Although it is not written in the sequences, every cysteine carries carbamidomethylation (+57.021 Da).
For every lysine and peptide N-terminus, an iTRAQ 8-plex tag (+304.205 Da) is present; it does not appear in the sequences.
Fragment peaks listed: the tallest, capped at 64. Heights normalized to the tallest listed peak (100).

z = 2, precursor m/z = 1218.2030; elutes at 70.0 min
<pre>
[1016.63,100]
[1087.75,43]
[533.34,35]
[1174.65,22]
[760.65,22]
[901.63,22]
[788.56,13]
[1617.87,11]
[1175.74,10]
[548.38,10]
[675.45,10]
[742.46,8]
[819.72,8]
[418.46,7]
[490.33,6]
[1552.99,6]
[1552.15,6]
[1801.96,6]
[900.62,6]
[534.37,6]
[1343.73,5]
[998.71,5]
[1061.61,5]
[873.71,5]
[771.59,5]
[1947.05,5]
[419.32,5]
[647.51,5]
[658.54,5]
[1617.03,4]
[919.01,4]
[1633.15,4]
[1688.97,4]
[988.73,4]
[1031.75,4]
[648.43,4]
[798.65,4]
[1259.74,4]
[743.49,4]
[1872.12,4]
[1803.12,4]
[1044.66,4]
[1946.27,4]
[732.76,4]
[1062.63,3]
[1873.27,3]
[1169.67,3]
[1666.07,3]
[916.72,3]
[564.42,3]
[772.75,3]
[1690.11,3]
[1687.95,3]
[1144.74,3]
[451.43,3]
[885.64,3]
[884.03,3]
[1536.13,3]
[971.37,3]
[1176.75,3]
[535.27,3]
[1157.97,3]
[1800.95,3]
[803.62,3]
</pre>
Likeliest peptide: NAPAIIFIDELDAIAP[Oxidation]K, 40%
Identified fragments:
y5+	819.72
b2+	490.33
y11+ M+1	1552.99
y11+	1552.15
b5+	771.59
b4+	658.54
b12+	1617.03
b7+	1031.75
b9+	1259.74
b15+	1872.12
y15+	1946.27
b15+ M+1	1873.27
y2+	564.42
b5+ M+1	772.75
b13+	1687.95
b8+	1144.74
y1+	451.43
b14+	1800.95

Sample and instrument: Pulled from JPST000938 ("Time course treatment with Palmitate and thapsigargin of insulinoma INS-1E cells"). Species sampled: Rattus rattus. Sample conditions: material: INS-1E insulinoma cells; strain: INS-1E. Enzyme used for proteolysis: trypsin. Precursors were fragmented using CID; instrument: LTQ Orbitrap Velos. Low-resolution MS/MS; allow 0.5 m/z on fragment masses.